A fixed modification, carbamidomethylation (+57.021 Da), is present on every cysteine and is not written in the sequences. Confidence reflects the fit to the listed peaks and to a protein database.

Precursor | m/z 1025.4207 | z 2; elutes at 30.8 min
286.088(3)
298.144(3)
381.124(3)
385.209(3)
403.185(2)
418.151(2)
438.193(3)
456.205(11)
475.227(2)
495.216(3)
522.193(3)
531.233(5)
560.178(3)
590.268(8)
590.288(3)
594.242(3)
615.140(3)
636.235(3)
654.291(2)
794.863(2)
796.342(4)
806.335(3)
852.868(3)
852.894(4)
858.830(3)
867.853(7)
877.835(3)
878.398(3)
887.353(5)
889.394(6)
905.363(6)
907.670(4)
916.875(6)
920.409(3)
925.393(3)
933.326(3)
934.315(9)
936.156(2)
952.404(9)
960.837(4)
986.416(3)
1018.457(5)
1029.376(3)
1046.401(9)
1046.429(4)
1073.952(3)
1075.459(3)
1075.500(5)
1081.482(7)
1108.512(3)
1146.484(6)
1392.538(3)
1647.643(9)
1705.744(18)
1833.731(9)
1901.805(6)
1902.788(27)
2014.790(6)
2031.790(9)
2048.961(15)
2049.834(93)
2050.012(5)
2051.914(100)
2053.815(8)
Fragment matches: 298.144 = b3-H2O | 403.185 = b4 | 456.205 = b5-H2O | 522.193 = y5 | 531.233 = b6 | 636.235 = y6 | 858.830 = y16-H2O²⁺ | 867.853 = y16²⁺ | 887.353 = b9-H2O | 905.363 = b9 | 933.326 = y8 | 986.416 = b10-H2O | 1029.376 = y9-NH3 | 1046.401 = y9 | 1647.643 = y15 | 1902.788 = b18 | 2049.834 = precursor
Likeliest peptide: DSLSAGCDVVLHCNGDMAE (99%)
Molecular formula: C80H128N24O33S3; Calculated mass: 2048.8238 Da; Precursor mass error: +1.5 ppm; Taxon: Caulobacter vibrioides; Measured neutral mass: 2048.827 Da; Cleavage: one end was not made by the enzyme; Order not shown by the fragments: D1-L3, A5-G6, C7-V9, H12-C13, G15-A18

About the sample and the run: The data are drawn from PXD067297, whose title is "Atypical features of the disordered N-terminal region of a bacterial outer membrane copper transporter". In terms of species, the sample is from Caulobacter vibrioides NA1000. Conditions of this sample: strain: NA1000; medium: PYE. Proteins were proteolysed with trypsin. Acquisition instrument: timsTOF Pro.